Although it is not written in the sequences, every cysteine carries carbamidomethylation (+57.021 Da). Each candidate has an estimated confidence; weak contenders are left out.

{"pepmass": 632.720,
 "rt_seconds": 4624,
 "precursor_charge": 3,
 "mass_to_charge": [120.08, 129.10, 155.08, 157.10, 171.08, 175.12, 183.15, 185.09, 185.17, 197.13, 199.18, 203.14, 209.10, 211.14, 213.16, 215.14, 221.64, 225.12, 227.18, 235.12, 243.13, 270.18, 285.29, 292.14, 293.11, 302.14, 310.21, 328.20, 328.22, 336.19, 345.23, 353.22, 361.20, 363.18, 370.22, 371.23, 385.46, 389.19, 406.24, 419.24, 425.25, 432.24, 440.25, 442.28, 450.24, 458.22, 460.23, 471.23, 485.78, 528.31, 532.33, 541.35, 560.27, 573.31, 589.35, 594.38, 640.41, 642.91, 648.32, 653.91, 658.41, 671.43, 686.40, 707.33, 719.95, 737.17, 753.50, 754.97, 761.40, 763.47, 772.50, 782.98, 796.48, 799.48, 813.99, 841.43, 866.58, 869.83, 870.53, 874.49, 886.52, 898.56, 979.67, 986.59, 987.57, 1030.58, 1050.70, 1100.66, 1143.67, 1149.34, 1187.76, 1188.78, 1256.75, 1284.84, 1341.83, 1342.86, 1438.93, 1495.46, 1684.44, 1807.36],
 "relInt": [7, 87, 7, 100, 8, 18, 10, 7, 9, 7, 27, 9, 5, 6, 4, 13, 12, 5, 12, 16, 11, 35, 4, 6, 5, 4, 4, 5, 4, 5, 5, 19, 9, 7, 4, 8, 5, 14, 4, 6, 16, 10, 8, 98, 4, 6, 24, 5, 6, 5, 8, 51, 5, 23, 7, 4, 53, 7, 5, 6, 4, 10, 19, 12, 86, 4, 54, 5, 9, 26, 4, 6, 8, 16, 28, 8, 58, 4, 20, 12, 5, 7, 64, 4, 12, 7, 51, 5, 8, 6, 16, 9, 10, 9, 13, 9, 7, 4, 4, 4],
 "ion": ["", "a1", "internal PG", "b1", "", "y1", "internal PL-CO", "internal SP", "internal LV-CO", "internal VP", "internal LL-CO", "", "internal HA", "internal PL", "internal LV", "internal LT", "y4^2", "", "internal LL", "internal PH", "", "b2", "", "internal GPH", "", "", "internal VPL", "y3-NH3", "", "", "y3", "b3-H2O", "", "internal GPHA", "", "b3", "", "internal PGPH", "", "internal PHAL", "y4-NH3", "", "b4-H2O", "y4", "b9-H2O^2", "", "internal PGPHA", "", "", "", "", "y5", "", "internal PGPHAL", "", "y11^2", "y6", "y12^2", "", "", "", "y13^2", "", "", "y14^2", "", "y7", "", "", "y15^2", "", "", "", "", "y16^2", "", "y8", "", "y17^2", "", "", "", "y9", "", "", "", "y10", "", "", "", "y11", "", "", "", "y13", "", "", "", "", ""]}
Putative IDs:
  [Carbamyl]-LLTSPGPHALLLVVPLGR, probability 99%
Chemical formula: C88H150N24O22
Calculated mass: 1895.1357 Da
Cleavages seen: 16 of 17
From protein: GTPase IMAP family member 4 (GIMAP4, Q9NUV9)
Precursor neutral mass: 1895.138 Da

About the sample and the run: The material is from Homo sapiens. Sample details: clinical group: histologically normal; time: adult; material: monocytes; extract: basic reversed-phase peptide fractionation; method: basic reversed-phase fractionation, LTQ Orbitrap Elite; fraction: 07. The method of fragmentation was HCD.